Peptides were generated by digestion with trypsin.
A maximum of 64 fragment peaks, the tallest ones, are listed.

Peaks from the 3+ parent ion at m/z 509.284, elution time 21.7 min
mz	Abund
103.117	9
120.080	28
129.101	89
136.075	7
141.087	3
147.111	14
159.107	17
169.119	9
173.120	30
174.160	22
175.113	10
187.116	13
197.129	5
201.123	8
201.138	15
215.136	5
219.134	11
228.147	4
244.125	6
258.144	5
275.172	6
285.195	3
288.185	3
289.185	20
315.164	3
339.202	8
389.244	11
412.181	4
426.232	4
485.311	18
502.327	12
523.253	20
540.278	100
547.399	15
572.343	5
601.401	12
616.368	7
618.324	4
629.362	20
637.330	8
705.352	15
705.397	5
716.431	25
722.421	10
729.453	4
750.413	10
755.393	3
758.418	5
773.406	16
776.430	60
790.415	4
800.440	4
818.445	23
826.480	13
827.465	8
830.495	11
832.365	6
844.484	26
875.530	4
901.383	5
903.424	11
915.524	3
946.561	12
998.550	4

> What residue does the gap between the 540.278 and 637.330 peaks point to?
Gap 97.052: proline (P), residue mass 97.053.

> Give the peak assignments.
b5+ (540.278); y1-H2O+ (129.101); y7+ (776.430); Imm-F (120.080); b5-NH3+ (523.253); y6+ (629.362); y4+ (485.311); y1+ (147.111); a7+ (722.421); b7+ (750.413); b6+ (637.330); internal-PLQ (339.202); y2+ (275.172); y2-NH3+ (258.144); y5+ (572.343); y7-H2O+ (758.418); internal-PAEN (412.181); b4+ (426.232)

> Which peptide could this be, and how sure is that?
KPAENPIFGSPLQK (confidence 99%)